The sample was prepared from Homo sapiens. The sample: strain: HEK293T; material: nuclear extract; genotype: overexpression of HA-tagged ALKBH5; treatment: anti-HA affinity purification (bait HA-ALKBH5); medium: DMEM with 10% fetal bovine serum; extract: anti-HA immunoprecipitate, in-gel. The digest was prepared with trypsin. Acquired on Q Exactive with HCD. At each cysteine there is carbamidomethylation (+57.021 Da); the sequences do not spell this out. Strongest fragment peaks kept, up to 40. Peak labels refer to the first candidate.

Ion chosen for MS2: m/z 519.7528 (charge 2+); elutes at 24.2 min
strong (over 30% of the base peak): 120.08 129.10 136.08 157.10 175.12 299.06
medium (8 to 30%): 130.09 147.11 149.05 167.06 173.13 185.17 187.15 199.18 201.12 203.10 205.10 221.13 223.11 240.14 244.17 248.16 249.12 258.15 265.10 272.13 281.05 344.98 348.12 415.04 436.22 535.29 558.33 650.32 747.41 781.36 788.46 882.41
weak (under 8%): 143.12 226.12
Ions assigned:
129.10 a2
157.10 b2
147.11 y1
650.32 y6
130.09 y1-NH3
248.16 y2
535.29 y5
882.41 y8
436.22 y4
258.15 b3
348.12 internal-TMD
240.14 b3-H2O
781.36 y7
272.13 internal-DVG
Candidate peptides:
  GVTMDVGMTK: 0.99
Chemical formula: C42H75N11O15S2 | Calculated mass: 1037.4886 Da | Precursor mass error: +2.4 ppm | Matched intensity: 40% | Cleavages seen: 7 of 9 | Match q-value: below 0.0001 | Protein match: HBS1-like protein (HBS1L, Q9Y450) | Residues: 323-332 | Residues the ladder does not order: G1-V2, G7-M8